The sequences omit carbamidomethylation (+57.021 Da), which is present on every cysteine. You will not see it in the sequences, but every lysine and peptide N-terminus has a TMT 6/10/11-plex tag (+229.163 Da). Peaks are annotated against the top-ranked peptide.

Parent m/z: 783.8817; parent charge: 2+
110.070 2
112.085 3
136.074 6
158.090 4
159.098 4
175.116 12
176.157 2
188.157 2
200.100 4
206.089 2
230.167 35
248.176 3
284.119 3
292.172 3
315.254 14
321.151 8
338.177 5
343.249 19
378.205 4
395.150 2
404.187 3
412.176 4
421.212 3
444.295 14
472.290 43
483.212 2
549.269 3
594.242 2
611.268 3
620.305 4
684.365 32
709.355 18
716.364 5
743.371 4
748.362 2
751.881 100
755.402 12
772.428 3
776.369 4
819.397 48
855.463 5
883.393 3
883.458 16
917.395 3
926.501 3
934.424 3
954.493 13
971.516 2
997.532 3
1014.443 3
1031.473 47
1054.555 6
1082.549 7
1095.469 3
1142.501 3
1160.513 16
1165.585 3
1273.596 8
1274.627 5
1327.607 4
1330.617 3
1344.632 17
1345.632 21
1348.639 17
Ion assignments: 175.12 = y1, 338.18 = y2, 883.39 = y7, 1095.47 = y9, 343.25 = b1, 472.29 = b2, 684.37 = b4, 755.40 = b5, 883.46 = b6, 954.49 = b7, 1082.55 = b8, 158.09 = y1-NH3, 321.15 = y2-NH3, 421.21 = y3-CH4SO, 549.27 = y4-CH4SO, 620.31 = y5-CH4SO, 748.36 = y6-CH4SO, 819.40 = y7-CH4SO, 934.42 = y8-CH4SO, 1031.47 = y9-CH4SO, 1160.51 = y10-CH4SO, 1165.59 = b9-CH4SO, 315.25 = a1, 444.30 = a2, 855.46 = a6, 926.50 = a7, 1054.56 = a8, 751.88 = precursor-CH4SO²⁺, 284.12 = internal PN[+0.9840]A, 412.18 = internal PN[+0.9840]AQ, 483.21 = internal PN[+0.9840]AQA, 611.27 = internal PN[+0.9840]AQAQ, 112.09 = imm(R-NH3), 136.07 = imm(Y), 230.17 = intact tag
Call: LEPN[+0.9840]AQAQM[+15.9949]YR, probable, 95%
Mods: deamidation on N4 and oxidation on M9
Chemical formula: C64[13C]4H108N17[15N]O22S
Monoisotopic mass: 1565.7711 Da
Intensity explained: 76%
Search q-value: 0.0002
Precursor neutral mass: 1565.749 Da
Order not fixed by the main ion series: P3-N4

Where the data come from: In terms of species, the sample is from Mus musculus. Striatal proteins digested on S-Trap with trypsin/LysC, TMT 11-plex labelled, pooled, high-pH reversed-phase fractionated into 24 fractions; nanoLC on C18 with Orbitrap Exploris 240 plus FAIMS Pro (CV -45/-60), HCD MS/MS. Sample conditions: run type: fraction series; material: striatum; mixed conditions: vehicle + L-dopa and sitagliptin + L-dopa; fraction: fraction 01. The proteins were cleaved with trypsin. How were the spectra acquired? On Orbitrap Exploris 240, using HCD.